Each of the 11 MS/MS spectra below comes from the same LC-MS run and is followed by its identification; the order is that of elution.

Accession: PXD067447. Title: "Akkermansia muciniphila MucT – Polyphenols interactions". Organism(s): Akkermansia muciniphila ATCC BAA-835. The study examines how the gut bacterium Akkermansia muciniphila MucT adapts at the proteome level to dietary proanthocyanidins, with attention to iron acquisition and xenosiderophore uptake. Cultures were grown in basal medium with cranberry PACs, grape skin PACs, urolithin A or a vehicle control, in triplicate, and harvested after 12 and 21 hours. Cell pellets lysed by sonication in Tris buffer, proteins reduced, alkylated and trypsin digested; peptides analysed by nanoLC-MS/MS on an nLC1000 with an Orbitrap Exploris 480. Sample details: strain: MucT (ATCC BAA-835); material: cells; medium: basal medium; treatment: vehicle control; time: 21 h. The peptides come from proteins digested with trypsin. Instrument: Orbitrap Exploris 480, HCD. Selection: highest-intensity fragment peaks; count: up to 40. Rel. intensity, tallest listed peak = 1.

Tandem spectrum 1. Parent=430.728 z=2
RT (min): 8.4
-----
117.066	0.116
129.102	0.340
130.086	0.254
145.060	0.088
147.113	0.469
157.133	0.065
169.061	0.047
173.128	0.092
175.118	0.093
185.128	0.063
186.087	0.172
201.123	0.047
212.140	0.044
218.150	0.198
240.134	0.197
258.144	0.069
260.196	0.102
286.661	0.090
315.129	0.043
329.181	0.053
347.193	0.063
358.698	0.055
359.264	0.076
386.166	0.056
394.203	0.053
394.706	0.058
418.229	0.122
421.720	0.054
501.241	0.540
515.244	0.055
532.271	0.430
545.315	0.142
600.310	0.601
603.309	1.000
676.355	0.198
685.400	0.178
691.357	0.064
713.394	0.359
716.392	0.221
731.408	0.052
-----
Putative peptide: GSLANAEAK (confidence 99%)
Mods: none
Formula: C35H61N11O14
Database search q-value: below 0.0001
Measured neutral mass: 859.441 Da
Labelled peaks:
m/z 147.113: y1
m/z 218.150: y2
m/z 347.193: y3
m/z 418.229: y4
m/z 532.271: y5
m/z 603.309: y6
m/z 716.392: y7
m/z 358.698: y7++
m/z 145.060: b2
m/z 258.144: b3
m/z 329.181: b4
m/z 129.102: y1-H2O
m/z 130.086: y1-NH3
m/z 201.123: y2-NH3
m/z 515.244: y5-NH3
m/z 240.134: b3-H2O
m/z 117.066: a2
m/z 421.720: precursor-H2O++
m/z 157.133: internal LA-CO
m/z 185.128: internal LA
m/z 186.087: internal AN
m/z 315.129: internal NAE
m/z 386.166: internal ANAE
Likely co-fragmented peptide: AGRTDVLK, 2+, precursor 430.25. Ions: y2 260.196, y3 359.264, b5 501.241, b6 600.310, b7 713.394

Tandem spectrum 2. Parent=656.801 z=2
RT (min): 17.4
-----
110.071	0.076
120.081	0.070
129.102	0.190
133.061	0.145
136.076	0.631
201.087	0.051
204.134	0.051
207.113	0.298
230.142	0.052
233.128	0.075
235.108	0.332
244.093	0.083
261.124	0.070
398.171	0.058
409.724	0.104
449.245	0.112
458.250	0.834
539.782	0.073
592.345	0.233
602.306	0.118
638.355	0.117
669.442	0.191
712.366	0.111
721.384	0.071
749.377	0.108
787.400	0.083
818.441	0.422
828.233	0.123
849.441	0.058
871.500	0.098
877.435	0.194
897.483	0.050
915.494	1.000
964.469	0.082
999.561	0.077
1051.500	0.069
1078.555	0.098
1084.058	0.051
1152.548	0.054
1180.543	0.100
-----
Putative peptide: RLMSNFQSSEN (confidence 90%)
Mods: none
Formula: C53H85N17O20S
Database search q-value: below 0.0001
Measured neutral mass: 1311.587 Da
Labelled peaks:
m/z 133.061: y1
m/z 602.306: b5
m/z 749.377: b6
m/z 877.435: b7
m/z 964.469: b8
m/z 1051.500: b9
m/z 1180.543: b10
m/z 244.093: y2-H2O
m/z 849.441: a7
m/z 1152.548: a10
m/z 120.081: immonium F
Likely co-fragmented peptide: AYYPPEPYKGK, 2+, precursor 656.83. Ions: y2 204.134, b2 235.108, b3 398.171, y5 592.345, y6 721.384, y7 818.441, y8 915.494, y9 1078.555

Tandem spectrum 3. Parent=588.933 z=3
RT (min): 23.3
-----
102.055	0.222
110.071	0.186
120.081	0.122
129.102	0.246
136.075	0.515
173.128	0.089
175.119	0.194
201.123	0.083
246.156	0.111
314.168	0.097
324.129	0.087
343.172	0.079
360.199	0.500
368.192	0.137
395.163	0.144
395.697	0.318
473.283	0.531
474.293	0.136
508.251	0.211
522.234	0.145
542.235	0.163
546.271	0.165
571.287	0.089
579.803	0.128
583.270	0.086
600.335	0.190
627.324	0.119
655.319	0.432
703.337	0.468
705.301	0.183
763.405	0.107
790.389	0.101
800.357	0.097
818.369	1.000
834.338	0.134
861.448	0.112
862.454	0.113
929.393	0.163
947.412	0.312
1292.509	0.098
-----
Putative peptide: IGEHAFYEDDDLNAR (confidence 99%)
Mods: none
Formula: C76H109N21O28
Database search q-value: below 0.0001
Measured neutral mass: 1763.777 Da
Labelled peaks:
m/z 175.119: y1
m/z 246.156: y2
m/z 360.199: y3
m/z 473.283: y4
m/z 703.337: y6
m/z 508.251: b5
m/z 655.319: b6
m/z 1292.509: b11
m/z 343.172: y3-NH3
m/z 571.287: y5-NH3
m/z 929.393: y8-H2O
m/z 627.324: a6
m/z 324.129: internal GEH
m/z 102.055: immonium E
m/z 110.071: immonium H
m/z 120.081: immonium F
m/z 136.075: immonium Y

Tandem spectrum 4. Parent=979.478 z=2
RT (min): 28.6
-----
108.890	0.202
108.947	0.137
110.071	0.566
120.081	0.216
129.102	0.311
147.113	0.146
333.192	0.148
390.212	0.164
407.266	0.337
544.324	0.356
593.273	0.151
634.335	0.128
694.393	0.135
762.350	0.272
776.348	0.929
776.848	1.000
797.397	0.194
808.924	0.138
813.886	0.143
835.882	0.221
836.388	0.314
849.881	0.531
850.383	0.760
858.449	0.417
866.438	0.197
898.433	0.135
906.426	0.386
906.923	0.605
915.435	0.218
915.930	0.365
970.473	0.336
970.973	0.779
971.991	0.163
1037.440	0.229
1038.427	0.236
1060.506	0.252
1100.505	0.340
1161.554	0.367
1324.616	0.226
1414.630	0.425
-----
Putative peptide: KGFGPFYTSDGAGEHFLK (confidence 99%)
Mods: none
Formula: C92H128N22O26
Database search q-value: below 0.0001
Measured neutral mass: 1956.941 Da
Labelled peaks:
m/z 147.113: y1
m/z 407.266: y3
m/z 544.324: y4
m/z 858.449: y8
m/z 1060.506: y10
m/z 1161.554: y11
m/z 1324.616: y12
m/z 915.435: y17++
m/z 333.192: b3
m/z 390.212: b4
m/z 634.335: b6
m/z 797.397: b7
m/z 1100.505: b10
m/z 1414.630: b14
m/z 776.348: b15++
m/z 849.881: b16++
m/z 906.426: b17++
m/z 129.102: y1-H2O
m/z 906.923: y17-NH3++
m/z 970.473: precursor-H2O++
m/z 110.071: immonium H
m/z 120.081: immonium F
m/z 776.848: b15++ isotope
m/z 850.383: b16++ isotope
m/z 915.930: y17++ isotope

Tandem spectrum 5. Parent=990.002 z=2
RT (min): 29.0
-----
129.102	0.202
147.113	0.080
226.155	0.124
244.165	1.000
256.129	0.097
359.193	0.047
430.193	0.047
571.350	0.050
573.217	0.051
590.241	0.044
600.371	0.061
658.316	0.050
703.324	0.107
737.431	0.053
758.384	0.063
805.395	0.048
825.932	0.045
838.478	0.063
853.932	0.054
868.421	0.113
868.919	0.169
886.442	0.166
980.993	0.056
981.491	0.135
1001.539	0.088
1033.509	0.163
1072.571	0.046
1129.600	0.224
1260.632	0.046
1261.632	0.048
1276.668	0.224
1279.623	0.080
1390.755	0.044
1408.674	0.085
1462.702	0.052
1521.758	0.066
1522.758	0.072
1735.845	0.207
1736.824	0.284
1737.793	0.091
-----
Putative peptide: SSVSDNLFGAYTHKLDPK (confidence 99%)
Mods: none
Formula: C88H135N23O29
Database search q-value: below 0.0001
Measured neutral mass: 1977.989 Da
Labelled peaks:
m/z 147.113: y1
m/z 244.165: y2
m/z 359.193: y3
m/z 600.371: y5
m/z 737.431: y6
m/z 838.478: y7
m/z 1001.539: y8
m/z 1072.571: y9
m/z 1129.600: y10
m/z 1276.668: y11
m/z 590.241: b6
m/z 703.324: b7
m/z 868.421: b16++
m/z 129.102: y1-H2O
m/z 226.155: y2-H2O
m/z 256.129: b3-H2O
m/z 573.217: b6-NH3
m/z 980.993: precursor-H2O++
m/z 981.491: precursor-NH3++
m/z 430.193: internal SDNL
m/z 868.919: b16++ isotope

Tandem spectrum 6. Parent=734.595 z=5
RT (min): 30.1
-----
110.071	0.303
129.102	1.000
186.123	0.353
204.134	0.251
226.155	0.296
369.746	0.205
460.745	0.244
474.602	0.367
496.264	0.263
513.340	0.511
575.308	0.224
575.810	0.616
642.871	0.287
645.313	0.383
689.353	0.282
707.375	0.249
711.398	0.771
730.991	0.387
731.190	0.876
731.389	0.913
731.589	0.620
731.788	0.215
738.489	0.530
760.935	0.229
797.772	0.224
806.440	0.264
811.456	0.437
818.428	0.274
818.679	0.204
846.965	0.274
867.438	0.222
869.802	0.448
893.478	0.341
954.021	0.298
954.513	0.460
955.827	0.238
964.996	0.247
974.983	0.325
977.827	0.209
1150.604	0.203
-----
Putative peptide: GTLKGYSVNAASEGKDALGEVTVHVDFGQPKPIVGK (confidence 90%)
Mods: none
Formula: C163H262N44O52
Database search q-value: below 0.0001
Measured neutral mass: 3667.939 Da
Labelled peaks:
m/z 204.134: y2
m/z 513.340: y5
m/z 738.489: y7
m/z 369.746: y7++
m/z 642.871: y12++
m/z 711.398: y13++
m/z 474.602: y13+++
m/z 760.935: y14++
m/z 811.456: y15++
m/z 954.021: y18++
m/z 797.772: y23+++
m/z 869.802: y25+++
m/z 893.478: y26+++
m/z 707.375: b7
m/z 806.440: b8
m/z 460.745: b9++
m/z 496.264: b10++
m/z 974.983: b20++
m/z 977.827: b29+++
m/z 129.102: y1-H2O
m/z 186.123: y2-H2O
m/z 730.991: precursor-H2O^5
m/z 731.190: precursor-NH3^5
m/z 226.155: internal PK
m/z 110.071: immonium H
m/z 731.389: precursor-NH3^5 isotope
m/z 731.589: precursor-NH3^5 2nd isotope
m/z 731.788: precursor-NH3^5 3rd isotope

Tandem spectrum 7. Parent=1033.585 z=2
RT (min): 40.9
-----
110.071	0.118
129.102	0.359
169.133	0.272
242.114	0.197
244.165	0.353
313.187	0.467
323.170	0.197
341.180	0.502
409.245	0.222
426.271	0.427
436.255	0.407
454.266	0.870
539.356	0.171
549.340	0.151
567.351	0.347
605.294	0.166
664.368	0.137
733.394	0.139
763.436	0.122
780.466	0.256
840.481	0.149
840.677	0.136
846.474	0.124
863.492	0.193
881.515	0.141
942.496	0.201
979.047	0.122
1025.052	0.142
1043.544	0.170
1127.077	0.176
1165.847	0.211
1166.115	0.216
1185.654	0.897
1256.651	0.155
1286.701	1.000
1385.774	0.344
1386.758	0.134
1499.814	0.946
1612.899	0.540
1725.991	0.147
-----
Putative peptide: SGPVLINVTPELLKTMEPK (confidence 99%)
Mods: none
Formula: C93H160N22O28S
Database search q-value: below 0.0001
Measured neutral mass: 2065.155 Da
Labelled peaks:
m/z 244.165: y2
m/z 605.294: y5
m/z 733.394: y6
m/z 846.474: y7
m/z 1185.654: y10
m/z 1286.701: y11
m/z 1385.774: y12
m/z 1499.814: y13
m/z 1612.899: y14
m/z 1725.991: y15
m/z 863.492: y15++
m/z 242.114: b3
m/z 341.180: b4
m/z 454.266: b5
m/z 567.351: b6
m/z 780.466: b8
m/z 881.515: b9
m/z 129.102: y1-H2O
m/z 323.170: b4-H2O
m/z 436.255: b5-H2O
m/z 549.340: b6-H2O
m/z 664.368: b7-NH3
m/z 763.436: b8-NH3
m/z 313.187: a4
m/z 426.271: a5
m/z 539.356: a6

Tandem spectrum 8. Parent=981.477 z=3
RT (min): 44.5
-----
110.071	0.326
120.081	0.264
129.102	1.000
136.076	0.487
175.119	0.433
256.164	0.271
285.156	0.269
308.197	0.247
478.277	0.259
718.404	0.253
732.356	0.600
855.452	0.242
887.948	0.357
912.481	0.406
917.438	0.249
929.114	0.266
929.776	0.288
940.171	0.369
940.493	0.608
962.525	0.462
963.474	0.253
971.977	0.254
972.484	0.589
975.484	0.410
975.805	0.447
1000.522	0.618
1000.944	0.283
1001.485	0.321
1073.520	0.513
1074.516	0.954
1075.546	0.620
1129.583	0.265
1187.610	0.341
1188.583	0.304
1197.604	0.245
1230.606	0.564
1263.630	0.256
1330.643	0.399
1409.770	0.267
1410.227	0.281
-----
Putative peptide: TIDEWAREITDVYSSTYGHWTQKR (confidence 90%)
Mods: none
Formula: C131H192N36O42
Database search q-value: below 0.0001
Measured neutral mass: 2941.409 Da
Labelled peaks:
m/z 175.119: y1
m/z 718.404: y5
m/z 855.452: y6
m/z 912.481: y7
m/z 1075.546: y8
m/z 1263.630: y10
m/z 1001.485: b8
m/z 1330.643: b11
m/z 1197.604: b10-H2O
m/z 975.484: precursor-H2O+++
m/z 975.805: precursor-NH3+++
m/z 110.071: immonium H
m/z 136.076: immonium Y

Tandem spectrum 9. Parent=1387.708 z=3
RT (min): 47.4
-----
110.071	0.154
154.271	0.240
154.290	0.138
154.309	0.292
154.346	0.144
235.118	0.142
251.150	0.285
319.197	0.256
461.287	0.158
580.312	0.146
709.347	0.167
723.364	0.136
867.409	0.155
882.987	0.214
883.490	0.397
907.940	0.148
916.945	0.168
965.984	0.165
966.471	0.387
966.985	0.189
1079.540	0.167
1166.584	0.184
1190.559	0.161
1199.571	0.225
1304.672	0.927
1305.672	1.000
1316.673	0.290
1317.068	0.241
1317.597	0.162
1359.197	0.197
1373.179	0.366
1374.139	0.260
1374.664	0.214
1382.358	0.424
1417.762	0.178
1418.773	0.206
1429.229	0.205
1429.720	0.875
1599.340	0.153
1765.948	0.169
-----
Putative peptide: HLSEIEQELSHAAGETVVMSFTPHLIPVNTGICSTITAK (confidence 90%)
Mods: none
Formula: C182H294N48O59S2
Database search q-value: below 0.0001
Measured neutral mass: 4160.102 Da
Labelled peaks:
m/z 319.197: y3
m/z 723.364: y7
m/z 1304.672: y13
m/z 1417.762: y14
m/z 882.987: y17++
m/z 1429.720: y28++
m/z 251.150: b2
m/z 580.312: b5
m/z 709.347: b6
m/z 966.471: b8
m/z 1079.540: b9
m/z 1166.584: b10
m/z 1374.664: b12
m/z 965.984: b18++
m/z 1429.229: b26++
m/z 907.940: b17-NH3++
m/z 1190.559: b22-NH3++
m/z 235.118: internal PH
m/z 461.287: internal PHLI
m/z 110.071: immonium H
m/z 883.490: y17++ isotope
m/z 1305.672: y13 isotope
m/z 1418.773: y14 isotope

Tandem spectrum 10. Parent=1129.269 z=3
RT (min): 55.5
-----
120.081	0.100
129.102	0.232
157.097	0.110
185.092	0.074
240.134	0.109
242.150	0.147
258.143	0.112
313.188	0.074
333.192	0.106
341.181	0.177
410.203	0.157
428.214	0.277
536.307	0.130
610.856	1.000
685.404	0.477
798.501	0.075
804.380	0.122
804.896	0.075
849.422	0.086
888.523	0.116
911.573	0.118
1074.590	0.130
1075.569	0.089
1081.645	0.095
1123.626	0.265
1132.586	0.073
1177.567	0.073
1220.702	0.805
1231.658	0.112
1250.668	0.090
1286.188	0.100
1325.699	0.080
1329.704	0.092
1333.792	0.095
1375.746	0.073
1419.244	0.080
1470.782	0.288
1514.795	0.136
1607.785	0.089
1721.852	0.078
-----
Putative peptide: GVTTSPWSAAQLAGHLVCGTDLPPDLLPAALWK (confidence 90%)
Mods: none
Formula: C155H241N39O44S
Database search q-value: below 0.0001
Measured neutral mass: 3384.785 Da
Labelled peaks:
m/z 333.192: y2
m/z 685.404: y6
m/z 911.573: y8
m/z 1220.702: y11
m/z 610.856: y11++
m/z 1333.792: y12
m/z 1470.782: y28++
m/z 157.097: b2
m/z 258.143: b3
m/z 240.134: b3-H2O
m/z 341.181: b4-H2O
m/z 428.214: b5-H2O
m/z 129.102: a2
m/z 185.092: internal SP
m/z 242.150: internal QL
m/z 313.188: internal AQL
m/z 536.307: internal PPDLL

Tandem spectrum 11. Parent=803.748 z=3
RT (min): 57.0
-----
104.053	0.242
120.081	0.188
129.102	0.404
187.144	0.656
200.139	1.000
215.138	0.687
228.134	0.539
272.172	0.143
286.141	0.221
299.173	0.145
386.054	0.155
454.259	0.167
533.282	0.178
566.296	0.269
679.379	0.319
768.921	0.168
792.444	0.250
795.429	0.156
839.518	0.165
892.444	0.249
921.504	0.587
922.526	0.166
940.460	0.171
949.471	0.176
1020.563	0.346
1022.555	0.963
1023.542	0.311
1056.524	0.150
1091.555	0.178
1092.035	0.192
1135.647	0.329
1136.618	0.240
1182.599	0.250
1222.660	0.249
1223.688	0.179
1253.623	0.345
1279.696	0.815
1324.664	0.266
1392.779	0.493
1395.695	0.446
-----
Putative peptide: NIADVLGMTVAAALECFSAEKGAK (confidence 90%)
Mods: none
Formula: C104H173N27O34S2
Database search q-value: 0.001
Measured neutral mass: 2408.222 Da
Labelled peaks:
m/z 940.460: y9
m/z 1182.599: y11
m/z 1253.623: y12
m/z 1324.664: y13
m/z 1395.695: y14
m/z 892.444: y18++
m/z 1091.555: y22++
m/z 228.134: b2
m/z 299.173: b3
m/z 129.102: y1-H2O
m/z 200.139: a2
m/z 286.141: internal ADV
m/z 104.053: immonium M
m/z 120.081: immonium F